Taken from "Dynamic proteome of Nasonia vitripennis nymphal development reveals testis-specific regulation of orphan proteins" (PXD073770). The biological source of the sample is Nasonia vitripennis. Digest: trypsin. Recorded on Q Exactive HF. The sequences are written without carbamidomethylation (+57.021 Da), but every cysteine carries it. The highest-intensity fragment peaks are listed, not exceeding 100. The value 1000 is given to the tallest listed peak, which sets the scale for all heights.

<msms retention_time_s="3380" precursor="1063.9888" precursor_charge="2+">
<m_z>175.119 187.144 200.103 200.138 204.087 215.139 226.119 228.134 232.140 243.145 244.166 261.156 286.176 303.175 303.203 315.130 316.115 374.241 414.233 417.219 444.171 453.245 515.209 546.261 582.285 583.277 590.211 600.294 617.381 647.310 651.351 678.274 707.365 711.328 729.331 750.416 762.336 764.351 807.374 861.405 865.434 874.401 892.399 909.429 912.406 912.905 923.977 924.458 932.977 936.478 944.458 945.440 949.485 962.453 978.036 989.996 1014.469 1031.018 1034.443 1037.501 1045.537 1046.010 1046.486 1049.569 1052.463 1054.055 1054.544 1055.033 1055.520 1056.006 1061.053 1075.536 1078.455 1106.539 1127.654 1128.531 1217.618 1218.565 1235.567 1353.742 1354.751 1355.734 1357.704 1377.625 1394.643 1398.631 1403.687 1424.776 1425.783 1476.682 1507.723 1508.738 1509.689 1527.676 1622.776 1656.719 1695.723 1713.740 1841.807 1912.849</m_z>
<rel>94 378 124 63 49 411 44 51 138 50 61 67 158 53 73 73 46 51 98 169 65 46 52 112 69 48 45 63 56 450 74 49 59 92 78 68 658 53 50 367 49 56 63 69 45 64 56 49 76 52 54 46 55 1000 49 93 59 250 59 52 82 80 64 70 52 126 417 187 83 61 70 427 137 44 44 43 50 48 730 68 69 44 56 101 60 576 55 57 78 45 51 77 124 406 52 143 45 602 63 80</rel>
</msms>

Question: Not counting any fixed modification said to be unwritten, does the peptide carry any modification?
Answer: No, nothing to report.

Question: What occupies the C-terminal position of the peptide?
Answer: Arginine, i.e. R.

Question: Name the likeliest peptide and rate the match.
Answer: TLAQGEEYCITVDTENAGR
Confidence: very high, 99%

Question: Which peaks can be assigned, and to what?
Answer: 175.119 y1, 187.144 a2, 200.103 internal AQ, 215.139 b2, 232.140 y2, 286.176 b3, 303.175 y3, 315.130 internal QGE, 316.115 internal GEE, 414.233 b4, 417.219 y4, 444.171 internal QGEE, 453.245 b5-H2O, 546.261 y5, 582.285 b6-H2O, 583.277 b6-NH3, 600.294 b6, 647.310 y6, 711.328 b7-H2O, 729.331 b7, 762.336 y7, 764.351 y13++, 861.405 y8, 874.401 b8-H2O, 892.399 b8, 912.406 y16-H2O++, 912.905 y16-H2O++ isotope, 945.440 y9-NH3, 962.453 y9, 1075.536 y10, 1235.567 y11, 1398.631 y12, 1527.676 y13, 1656.719 y14, 1695.723 y15-H2O, 1713.740 y15, 1841.807 y16, 1912.849 y17

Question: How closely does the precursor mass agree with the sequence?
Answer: Theoretical m/z 1063.9866; mass error +2.1 ppm.

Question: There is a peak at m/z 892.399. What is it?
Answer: The ion at m/z 892.399 is b8, corresponding to the first 8 residues (TLAQGEEY), charge 1+.

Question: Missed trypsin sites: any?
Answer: None present.

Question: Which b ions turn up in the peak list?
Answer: b2, b3, b4, b6, b7 and b8.